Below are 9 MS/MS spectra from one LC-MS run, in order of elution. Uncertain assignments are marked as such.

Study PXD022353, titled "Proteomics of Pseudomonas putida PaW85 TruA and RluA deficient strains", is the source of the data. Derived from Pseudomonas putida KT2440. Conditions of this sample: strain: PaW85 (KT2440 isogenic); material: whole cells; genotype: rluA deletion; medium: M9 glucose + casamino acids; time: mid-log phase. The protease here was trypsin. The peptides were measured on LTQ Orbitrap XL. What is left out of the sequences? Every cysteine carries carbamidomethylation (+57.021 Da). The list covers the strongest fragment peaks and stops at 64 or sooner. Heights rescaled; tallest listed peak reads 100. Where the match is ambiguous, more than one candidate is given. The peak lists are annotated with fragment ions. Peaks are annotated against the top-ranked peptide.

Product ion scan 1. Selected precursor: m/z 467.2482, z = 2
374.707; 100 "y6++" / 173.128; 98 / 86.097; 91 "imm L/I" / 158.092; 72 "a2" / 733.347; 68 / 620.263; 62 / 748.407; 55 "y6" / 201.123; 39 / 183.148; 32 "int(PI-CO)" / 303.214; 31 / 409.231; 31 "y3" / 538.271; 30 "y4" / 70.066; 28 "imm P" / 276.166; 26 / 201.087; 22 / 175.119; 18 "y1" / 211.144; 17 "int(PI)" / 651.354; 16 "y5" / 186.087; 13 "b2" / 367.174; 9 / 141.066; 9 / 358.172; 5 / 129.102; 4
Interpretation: NAPIEPHR (confidence 99%)

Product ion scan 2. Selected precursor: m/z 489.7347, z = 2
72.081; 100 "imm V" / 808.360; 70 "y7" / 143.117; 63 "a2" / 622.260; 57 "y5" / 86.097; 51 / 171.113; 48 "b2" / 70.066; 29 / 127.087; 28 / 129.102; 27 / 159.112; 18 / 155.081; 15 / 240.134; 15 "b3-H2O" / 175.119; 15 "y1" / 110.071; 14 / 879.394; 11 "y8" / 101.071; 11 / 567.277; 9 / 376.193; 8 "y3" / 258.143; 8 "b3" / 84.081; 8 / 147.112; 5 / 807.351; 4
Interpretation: VASVMDNSR (confidence 99%)

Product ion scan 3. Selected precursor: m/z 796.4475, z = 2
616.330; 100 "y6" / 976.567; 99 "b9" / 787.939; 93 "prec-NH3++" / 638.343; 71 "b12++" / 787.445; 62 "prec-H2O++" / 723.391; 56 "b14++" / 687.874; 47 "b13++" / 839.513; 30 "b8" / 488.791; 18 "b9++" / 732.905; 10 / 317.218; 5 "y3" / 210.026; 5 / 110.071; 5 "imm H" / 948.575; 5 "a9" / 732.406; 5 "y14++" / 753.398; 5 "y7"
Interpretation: QLRGASLLHPSDVAK (confidence 90%)

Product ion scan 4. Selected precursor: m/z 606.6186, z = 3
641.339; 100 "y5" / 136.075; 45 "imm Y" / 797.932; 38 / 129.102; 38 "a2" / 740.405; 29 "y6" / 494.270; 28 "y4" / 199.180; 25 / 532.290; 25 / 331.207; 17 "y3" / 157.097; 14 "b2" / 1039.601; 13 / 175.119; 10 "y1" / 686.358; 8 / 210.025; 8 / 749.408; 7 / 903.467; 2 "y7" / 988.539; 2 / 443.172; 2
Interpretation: GVEANDASGNYVFYGVR (confidence 90%)

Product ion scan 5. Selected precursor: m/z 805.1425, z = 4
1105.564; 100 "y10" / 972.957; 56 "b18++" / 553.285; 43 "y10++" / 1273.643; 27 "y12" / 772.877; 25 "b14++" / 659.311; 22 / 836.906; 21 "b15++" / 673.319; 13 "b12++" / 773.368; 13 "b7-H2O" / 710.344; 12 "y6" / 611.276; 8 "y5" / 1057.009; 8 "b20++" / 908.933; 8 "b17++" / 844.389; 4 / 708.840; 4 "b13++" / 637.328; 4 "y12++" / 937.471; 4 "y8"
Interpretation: ALRDGFMAAHFQAQQSGQPAPAVQVFDSSR (confidence 90%)

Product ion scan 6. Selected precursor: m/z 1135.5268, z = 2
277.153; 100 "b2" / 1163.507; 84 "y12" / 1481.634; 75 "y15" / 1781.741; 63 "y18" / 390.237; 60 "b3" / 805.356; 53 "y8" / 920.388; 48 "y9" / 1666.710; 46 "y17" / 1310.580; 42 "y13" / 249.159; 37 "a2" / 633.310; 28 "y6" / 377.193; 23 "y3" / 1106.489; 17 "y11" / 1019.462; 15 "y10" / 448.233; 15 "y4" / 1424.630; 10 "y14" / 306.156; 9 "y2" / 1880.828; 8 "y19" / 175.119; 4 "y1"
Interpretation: YLLVDGQGNFGSVDGDNAAAMR (confidence 99%)

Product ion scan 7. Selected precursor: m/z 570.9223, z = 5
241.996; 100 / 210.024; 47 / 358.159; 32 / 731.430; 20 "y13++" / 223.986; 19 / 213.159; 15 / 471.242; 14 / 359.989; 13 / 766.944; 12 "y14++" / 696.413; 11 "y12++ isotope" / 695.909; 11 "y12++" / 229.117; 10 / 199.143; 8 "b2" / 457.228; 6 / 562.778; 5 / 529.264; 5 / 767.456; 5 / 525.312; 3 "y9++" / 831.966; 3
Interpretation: VVPIHAELTTQEAADLLNVSRPHLVK (confidence 60%)

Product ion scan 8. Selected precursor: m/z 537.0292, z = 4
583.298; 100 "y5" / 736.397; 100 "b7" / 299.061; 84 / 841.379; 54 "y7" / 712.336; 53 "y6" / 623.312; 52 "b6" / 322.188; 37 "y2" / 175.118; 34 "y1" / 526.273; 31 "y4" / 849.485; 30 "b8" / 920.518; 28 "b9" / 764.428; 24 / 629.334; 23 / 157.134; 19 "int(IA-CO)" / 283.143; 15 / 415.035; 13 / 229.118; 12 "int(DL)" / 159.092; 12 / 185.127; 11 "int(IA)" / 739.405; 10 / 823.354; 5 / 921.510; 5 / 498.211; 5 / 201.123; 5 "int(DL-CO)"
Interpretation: VIHSADLIALDGVEEGGFFR (confidence 99%)

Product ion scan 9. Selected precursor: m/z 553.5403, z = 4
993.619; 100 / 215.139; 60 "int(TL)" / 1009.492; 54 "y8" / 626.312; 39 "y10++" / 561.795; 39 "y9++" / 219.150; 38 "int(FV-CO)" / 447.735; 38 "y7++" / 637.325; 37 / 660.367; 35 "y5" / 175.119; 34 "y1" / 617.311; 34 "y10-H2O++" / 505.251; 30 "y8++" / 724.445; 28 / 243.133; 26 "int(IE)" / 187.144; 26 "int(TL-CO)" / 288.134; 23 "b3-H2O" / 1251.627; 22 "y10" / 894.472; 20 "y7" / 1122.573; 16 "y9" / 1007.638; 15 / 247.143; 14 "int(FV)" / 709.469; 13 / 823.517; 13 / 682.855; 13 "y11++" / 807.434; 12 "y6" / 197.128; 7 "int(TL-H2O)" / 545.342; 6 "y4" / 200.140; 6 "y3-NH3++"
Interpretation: GTFVMPTLIELDSFDELKR (confidence 99%)